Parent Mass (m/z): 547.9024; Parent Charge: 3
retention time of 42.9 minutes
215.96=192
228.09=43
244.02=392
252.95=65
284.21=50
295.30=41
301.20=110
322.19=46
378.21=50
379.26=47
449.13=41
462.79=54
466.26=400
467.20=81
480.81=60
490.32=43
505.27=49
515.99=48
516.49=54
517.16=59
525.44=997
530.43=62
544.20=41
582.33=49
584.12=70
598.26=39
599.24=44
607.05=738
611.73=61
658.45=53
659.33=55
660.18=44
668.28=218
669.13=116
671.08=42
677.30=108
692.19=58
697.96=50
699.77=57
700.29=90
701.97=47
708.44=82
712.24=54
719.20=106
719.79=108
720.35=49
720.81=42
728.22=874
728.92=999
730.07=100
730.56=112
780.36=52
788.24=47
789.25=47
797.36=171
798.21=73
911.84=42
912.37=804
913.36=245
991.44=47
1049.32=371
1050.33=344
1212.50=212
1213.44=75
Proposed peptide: SVGWYHDESDSGFR (confidence 99%)
Modifications: none | Formula: C72H96N20O25 | Calculated monoisotopic mass: 1640.6855 Da | Precursor error: -0.1 ppm | Bonds covered: 9 of 13
Ions assigned: 244.02 b3; 322.19 y2; 466.26 y4; 467.20 y4 isotope; 525.44 y9^2; 607.05 y10^2; 668.28 y6; 669.13 y6 isotope; 700.29 y11^2; 712.24 b6-H2O; 719.79 y12-NH3^2 or y12-H2O^2; 728.22 y12^2; 780.36 y7-NH3; 797.36 y7; 798.21 y7 isotope; 912.37 y8; 913.36 y8 isotope; 1049.32 y9; 1212.50 y10; 1213.44 y10 isotope

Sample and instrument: Origin (species): Arabidopsis thaliana. The study asks how light and the E3 ligase COP1 control intron retention and nuclear detainment of intron-retained transcripts through the spliceosome during Arabidopsis seedling photomorphogenesis. For this proteomics part, tagged dominant cop1-6 suppressor proteins (DCS1–DCS6) were immunoprecipitated from overexpression lines, and co-purified proteins were identified to define the DCS interactomes and their links to the spliceosome. The sample: genotype: DCS6 overexpression (YFP tag); treatment: immunoprecipitation bait DCS6 (YFP tag). Protein digestion was performed with trypsin. Instrument and fragmentation method: Orbitrap Fusion, HCD. MS2 resolution: low (0.5 m/z tolerance).